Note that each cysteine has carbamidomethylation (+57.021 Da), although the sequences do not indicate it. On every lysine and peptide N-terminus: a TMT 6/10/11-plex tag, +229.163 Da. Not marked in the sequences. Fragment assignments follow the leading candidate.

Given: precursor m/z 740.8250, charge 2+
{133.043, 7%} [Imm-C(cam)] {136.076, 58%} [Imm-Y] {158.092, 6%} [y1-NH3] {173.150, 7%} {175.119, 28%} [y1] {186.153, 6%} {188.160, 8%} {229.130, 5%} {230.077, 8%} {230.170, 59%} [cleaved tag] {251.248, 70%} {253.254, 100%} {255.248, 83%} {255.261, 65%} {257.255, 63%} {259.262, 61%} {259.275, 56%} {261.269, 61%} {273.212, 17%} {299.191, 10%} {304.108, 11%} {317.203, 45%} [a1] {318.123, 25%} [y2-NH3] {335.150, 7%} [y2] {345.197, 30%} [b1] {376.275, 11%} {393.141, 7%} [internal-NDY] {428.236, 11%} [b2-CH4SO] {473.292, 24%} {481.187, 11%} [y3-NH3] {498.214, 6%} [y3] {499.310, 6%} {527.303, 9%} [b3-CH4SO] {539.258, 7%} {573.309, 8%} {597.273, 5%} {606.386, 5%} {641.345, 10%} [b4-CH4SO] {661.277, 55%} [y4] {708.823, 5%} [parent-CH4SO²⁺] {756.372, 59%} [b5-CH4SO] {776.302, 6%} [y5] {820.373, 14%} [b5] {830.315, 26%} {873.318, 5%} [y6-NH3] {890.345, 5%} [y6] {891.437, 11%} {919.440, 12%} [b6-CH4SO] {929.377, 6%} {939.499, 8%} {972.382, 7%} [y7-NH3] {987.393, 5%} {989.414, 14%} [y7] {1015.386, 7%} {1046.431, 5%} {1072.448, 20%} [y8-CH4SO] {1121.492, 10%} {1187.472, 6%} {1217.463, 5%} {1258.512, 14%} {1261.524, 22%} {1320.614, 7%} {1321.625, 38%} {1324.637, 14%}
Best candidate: DM[+15.9949]VNDYYCR - near certain
Modifications: oxidation on M2
Theoretical neutral mass: 1479.6325 Da
Share of listed intensity explained: 37%
Bonds covered: 8 of 8
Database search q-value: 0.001
Neutral mass: 1479.635 Da

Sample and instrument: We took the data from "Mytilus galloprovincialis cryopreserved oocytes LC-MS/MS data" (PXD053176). In terms of species, the sample is from Mytilus galloprovincialis. Recorded for this sample: material: oocytes; multiplexed conditions: seawater control, DMSO 1.5 M, ethylene glycol 1.5 M, each cryoprotectant with flash freezing or monitored slow freezing; fraction: 2. The enzyme used for digestion was trypsin. What were the spectra measured on? LTQ Orbitrap Elite.